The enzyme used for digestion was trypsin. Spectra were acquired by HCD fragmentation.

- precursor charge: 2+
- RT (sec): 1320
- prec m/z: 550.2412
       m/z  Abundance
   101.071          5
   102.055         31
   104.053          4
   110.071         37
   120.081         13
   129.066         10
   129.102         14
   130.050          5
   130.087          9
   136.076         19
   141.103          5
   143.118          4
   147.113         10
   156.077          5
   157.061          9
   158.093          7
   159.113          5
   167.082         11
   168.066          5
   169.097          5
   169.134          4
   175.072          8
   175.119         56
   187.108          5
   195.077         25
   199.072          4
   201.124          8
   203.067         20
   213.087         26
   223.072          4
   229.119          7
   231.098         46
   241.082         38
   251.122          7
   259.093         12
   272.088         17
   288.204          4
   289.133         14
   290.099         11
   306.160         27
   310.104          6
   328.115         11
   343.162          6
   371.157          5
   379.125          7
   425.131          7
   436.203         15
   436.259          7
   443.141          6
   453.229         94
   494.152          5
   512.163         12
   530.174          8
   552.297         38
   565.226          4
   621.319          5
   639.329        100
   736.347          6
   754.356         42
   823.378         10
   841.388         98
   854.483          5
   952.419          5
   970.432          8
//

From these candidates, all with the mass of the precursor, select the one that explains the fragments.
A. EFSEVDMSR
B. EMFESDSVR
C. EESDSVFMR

Choice C (EESDSVFMR). Match counts for b and y ions: 2 for A, 2 for B and 9 for C.

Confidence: firm, 99%
Annotated peaks:
a1+: 102.055
immonium M: 104.053
immonium F: 120.081
y1-NH3+: 158.093
internal SV-CO: 159.113
internal SV-H2O: 169.097
internal SD-CO: 175.072
y1+: 175.119
internal SV: 187.108
internal SD: 203.067
a2+: 231.098
b2-H2O+: 241.082
b2+: 259.093
internal SDS-H2O: 272.088
y2-NH3+: 289.133
internal SDS: 290.099
y2+: 306.160
b3-H2O+: 328.115
y3-NH3+: 436.203
b4-H2O+: 443.141
y3+: 453.229
b5-H2O+: 530.174
y4+: 552.297
y5-H2O+: 621.319
y5+: 639.329
y6-H2O+: 736.347
y6+: 754.356
y7-H2O+: 823.378
y7+: 841.388
y8-H2O+: 952.419
y8+: 970.432